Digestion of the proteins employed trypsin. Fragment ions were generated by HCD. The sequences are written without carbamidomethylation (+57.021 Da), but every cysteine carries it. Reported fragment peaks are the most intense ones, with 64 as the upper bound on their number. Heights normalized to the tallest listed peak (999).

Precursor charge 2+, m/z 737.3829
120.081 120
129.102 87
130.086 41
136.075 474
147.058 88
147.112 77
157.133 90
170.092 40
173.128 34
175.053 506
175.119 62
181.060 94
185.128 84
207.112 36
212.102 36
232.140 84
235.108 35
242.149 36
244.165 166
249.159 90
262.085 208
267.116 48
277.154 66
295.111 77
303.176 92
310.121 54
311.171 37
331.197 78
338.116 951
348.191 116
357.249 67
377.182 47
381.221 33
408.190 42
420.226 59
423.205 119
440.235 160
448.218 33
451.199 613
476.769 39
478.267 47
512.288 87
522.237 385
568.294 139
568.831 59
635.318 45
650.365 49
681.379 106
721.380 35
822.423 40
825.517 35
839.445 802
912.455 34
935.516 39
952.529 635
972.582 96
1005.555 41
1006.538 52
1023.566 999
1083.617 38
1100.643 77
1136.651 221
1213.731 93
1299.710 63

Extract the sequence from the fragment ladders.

Taking the precursor at m/z 737.3829 with its charge of 2+, we get a neutral mass of 1472.751 Da.

y ladder, read from the C-terminal end, beginning with water plus a proton (19.018):
y1 175.119: +156.101 = R
y2 232.140: +57.021 = G
y3 303.176: +71.036 = A
y4 440.235: +137.059 = H
y5 568.294: +128.059 = Q
y6 681.379: +113.085 = L/I
y8 839.445: +158.066 = a gap, perhaps A + S, or G + T
y9 952.529: +113.084 = L/I
y10 1023.566: +71.037 = A
y11 1136.651: +113.085 = L/I
y12 1299.710: +163.059 = Y
Delta (MH+ - last y): 174.05 = possibly S + S

Here is the b series, read from the N-terminus and starting from a proton (1.007):
b? 175.053: +174.046 = possibly S + S
b? 338.116: +163.063 = Y
b? 451.199: +113.083 = L/I
b? 522.237: +71.038 = A
b? 635.318: +113.081 = L/I

From these steps alone: [174.046]YLAL[158.066]LQHAGR. I and L are not distinguished.

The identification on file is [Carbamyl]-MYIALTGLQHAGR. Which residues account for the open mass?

[Carbamyl]-M accounts for the 174.046 gap (calc. 174.046).
TG accounts for the 158.066 gap (calc. 158.069).
Its calculated mass is 1472.756 Da, and the precursor gives 1472.751.

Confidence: 0.99
Ions assigned: 136.08 is Imm-Y, 147.06 is a1, 157.13 is IA-CO internal, 175.05 is b1, 175.12 is y1, 185.13 is IA internal, 232.14 is y2, 242.15 is LQ internal, 249.16 is YI-CO internal, 277.15 is YI internal, 303.18 is y3, 310.12 is a2, 338.12 is b2, 348.19 is YIA internal, 420.23 is y8 2+, 423.21 is a3, 440.24 is y4, 451.20 is b3, 476.77 is y9 2+, 512.29 is y10 2+, 522.24 is b4, 568.29 is y5, 568.83 is y11 2+, 635.32 is b5, 650.37 is y12 2+, 681.38 is y6, 822.42 is y8-NH3, 839.45 is y8, 952.53 is y9, 1005.56 is y10-H2O, 1006.54 is y10-NH3, 1023.57 is y10, 1136.65 is y11, 1299.71 is y12